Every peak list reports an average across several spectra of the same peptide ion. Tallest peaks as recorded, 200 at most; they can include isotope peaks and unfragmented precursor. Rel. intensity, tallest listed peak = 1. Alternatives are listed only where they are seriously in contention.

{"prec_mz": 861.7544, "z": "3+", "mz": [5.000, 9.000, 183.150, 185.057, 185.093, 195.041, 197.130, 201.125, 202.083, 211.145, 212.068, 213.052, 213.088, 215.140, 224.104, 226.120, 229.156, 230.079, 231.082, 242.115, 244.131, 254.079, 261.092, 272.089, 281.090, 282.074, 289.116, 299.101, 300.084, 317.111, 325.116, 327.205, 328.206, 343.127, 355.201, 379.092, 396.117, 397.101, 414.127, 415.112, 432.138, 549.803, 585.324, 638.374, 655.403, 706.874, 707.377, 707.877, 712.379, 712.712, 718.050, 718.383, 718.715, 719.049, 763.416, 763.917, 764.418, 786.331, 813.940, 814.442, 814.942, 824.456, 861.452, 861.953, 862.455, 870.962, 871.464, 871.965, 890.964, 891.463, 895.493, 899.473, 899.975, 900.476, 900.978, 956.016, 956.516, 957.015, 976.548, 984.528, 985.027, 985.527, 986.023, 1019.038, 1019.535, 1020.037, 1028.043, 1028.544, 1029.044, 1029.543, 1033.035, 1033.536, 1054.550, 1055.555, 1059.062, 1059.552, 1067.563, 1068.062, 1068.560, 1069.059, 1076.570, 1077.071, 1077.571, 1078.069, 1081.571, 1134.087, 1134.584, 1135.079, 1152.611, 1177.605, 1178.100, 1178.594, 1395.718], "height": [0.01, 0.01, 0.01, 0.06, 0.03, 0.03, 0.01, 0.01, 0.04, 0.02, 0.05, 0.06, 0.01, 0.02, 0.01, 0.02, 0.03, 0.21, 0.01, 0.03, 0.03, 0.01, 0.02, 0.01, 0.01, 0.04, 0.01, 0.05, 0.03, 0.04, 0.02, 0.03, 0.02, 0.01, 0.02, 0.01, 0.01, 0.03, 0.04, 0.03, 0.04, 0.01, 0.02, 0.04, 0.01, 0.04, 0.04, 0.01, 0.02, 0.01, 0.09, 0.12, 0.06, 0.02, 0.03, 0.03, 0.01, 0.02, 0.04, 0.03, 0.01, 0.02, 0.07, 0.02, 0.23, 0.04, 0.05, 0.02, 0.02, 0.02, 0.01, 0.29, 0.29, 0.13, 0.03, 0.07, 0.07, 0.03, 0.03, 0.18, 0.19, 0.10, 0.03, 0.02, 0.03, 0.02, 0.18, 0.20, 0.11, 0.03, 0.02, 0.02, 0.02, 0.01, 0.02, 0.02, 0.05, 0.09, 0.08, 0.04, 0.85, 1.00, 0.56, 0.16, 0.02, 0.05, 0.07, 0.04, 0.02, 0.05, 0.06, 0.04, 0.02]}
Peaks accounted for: 183.150 [int. PL-28] | 185.093 [int. PS] | 197.130 [int. TL-18] | 202.083 [a2] | 211.145 [int. PL] | 212.068 [b2-18] | 213.052 [b2-17] | 213.088 [int. DP] | 215.140 [int. TL] | 224.104 [int. PSG-18] | 230.079 [b2] | 231.082 [b2 M+1] | 242.115 [int. PSG] | 289.116 [a3] | 299.101 [b3-18] | 300.084 [b3-17] | 317.111 [b3] | 355.201 [int. PSGL] | 414.127 [b4-18] | 415.112 [b4-17] | 432.138 [b4] | 549.803 [y8^2+] | 585.324 [y9^2+] | 638.374 [y5-17] | 655.403 [y5] | 706.874 [y11^2+] | 707.377 [y11^2+ M+1] | 707.877 [y11^2+ M+2] | 763.416 [y12^2+] | 763.917 [y12^2+ M+1] | 764.418 [y12^2+ M+2] | 786.331 [b8] | 813.940 [y13^2+] | 814.442 [y13^2+ M+1] | 814.942 [y13^2+ M+2] | 824.456 [y6-17] | 870.962 [y14^2+] | 871.464 [y14^2+ M+1] | 871.965 [y14^2+ M+2] | 890.964 [y15-17^2+] | 891.463 [y15-17^2+ M+1] | 895.493 [y7-17] | 899.473 [y15^2+] | 899.975 [y15^2+ M+1] | 900.476 [y15^2+ M+2] | 900.978 [y15^2+ M+3] | 956.016 [y16^2+] | 956.516 [y16^2+ M+1] | 957.015 [y16^2+ M+2] | 984.528 [y17^2+] | 985.027 [y17^2+ M+1] | 985.527 [y17^2+ M+2] | 986.023 [y17^2+ M+3] | 1019.038 [y18-18^2+] | 1019.535 [y18-17^2+] | 1020.037 [y18-17^2+ M+1] | 1028.043 [y18^2+] | 1028.544 [y18^2+ M+1] | 1029.044 [y18^2+ M+2] | 1029.543 [y18^2+ M+3] | 1067.563 [y19-18^2+] | 1068.062 [y19-17^2+] | 1068.560 [y19-17^2+ M+1] | 1069.059 [y19-17^2+ M+2] | 1076.570 [y19^2+] | 1077.071 [y19^2+ M+1] | 1077.571 [y19^2+ M+2] | 1078.069 [y19^2+ M+3] | 1081.571 [y8-17] | 1134.087 [y20^2+] | 1134.584 [y20^2+ M+1] | 1135.079 [y20^2+ M+2] | 1152.611 [y9-17] | 1177.605 [y21^2+] | 1178.100 [y21^2+ M+1] | 1178.594 [y21^2+ M+2] | 1395.718 [y11-17]
Top hit: DNSDPSGLGNTLGWAWAWPLNRR, 99%
Matched intensity: 84% | Protein: Formate dehydrogenase, nitrate-inducible, major subunit (fdnG, P24183) | Residues whose order the peaks leave open: D1-N2, G13-W14, W16-W18, P19-R23

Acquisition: Organism: Escherichia coli. Ions fragmented via HCD.